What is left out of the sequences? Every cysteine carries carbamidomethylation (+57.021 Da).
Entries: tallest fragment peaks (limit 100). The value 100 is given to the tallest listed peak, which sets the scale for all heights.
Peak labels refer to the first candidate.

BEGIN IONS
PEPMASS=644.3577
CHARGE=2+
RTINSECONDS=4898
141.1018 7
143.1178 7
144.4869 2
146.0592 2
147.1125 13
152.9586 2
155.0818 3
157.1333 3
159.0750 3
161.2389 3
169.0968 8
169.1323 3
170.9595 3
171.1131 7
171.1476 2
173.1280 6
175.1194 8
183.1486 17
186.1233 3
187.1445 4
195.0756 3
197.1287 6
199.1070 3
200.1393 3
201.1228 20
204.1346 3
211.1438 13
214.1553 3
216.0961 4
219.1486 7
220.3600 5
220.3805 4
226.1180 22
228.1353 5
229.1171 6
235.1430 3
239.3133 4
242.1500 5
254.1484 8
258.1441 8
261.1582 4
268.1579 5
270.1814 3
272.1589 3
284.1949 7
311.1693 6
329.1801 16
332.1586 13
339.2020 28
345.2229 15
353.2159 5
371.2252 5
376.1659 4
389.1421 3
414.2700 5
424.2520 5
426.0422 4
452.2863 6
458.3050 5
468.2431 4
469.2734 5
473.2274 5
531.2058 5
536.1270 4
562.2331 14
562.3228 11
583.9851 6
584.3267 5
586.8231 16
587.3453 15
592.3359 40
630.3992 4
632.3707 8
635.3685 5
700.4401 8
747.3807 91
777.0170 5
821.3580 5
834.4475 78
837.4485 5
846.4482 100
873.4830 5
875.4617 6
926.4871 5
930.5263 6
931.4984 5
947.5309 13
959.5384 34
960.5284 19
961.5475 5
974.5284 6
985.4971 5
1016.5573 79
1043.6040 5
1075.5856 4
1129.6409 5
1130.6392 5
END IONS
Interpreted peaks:
159.0750  b2
175.1194  y1
254.1484  b3-H2O
258.1441  int(SLG)
270.1814  int(GLV)
272.1589  b3
284.1949  int(LGL)
311.1693  b4-H2O
329.1801  b4
345.2229  y3
371.2252  int(SLGL)
424.2520  b5-H2O
458.3050  y4
587.3453  y5
747.3807  y6
846.4482  y7
959.5384  y8
1016.5573  y9
1129.6409  y10
1130.6392  y10 iso1
Candidates, best first: {"ASLGLVCEIGLR": "99%"}
Modified residues: only the fixed ones | Formula: C55H98N16O17S | Mass error: -0.6 ppm | Intensity explained: 41% | Bonds covered: 9 of 11 | From protein: Protein strawberry notch homolog 1 (SBNO1, A3KN83) | Species: Homo sapiens

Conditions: Sample from Homo sapiens. Experimental condition: strain: NB4; material: cells; medium: RPMI-1640; method: label-free nanoLC-MS/MS, Q Exactive, Top10 HCD. Digested with trypsin. Fragmentation method: HCD.